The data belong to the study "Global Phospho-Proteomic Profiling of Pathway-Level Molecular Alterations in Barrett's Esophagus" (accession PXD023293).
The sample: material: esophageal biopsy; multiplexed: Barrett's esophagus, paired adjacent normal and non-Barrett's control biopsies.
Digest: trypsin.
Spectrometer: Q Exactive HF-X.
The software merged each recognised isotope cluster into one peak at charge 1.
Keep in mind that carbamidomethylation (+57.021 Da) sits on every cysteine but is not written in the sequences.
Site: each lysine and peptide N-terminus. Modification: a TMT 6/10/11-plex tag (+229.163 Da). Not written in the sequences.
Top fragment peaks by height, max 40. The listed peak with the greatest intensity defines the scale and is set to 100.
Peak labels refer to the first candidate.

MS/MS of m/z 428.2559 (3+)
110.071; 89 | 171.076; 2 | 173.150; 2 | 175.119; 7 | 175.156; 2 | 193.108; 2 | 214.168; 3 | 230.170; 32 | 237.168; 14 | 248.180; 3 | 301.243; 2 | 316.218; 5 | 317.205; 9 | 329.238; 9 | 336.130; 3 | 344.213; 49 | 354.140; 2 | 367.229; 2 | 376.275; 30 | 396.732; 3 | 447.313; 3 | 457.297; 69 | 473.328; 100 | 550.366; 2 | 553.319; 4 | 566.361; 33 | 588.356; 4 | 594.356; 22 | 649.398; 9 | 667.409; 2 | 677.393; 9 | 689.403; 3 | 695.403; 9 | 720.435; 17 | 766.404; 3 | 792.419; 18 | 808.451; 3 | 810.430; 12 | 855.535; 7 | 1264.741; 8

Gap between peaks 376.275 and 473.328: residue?
The distance between the peaks is 97.053, which fits the residue mass of proline (P), 97.053.

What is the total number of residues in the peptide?
A total of 7 residues.

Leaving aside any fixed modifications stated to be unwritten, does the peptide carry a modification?
Nope.

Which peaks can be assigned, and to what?
110.071 imm. H, 230.170 intact tag, 237.168 y2²⁺, 316.218 a1, 336.130 internal HTD-H2O, 344.213 b1, 354.140 internal HTD, 376.275 y1, 457.297 b2, 473.328 y2, 566.361 a3, 588.356 y3, 594.356 b3, 667.409 a4, 677.393 b4-H2O, 689.403 y4, 695.403 b4, 792.419 b5-H2O, 808.451 y5-H2O, 810.430 b5

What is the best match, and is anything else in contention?
NIHTDPK (firm, 99%)

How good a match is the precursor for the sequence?
Calculated m/z 428.2555 implies an error of +0.9 ppm.

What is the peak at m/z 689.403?
That peak, m/z 689.403, is y4: the last 4 residues (TDPK), charge 1+.

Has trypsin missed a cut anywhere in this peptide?
None present.

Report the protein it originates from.
G-protein coupled receptor-associated protein LMBRD2 (LMBRD2, Q68DH5), residues 615 to 621.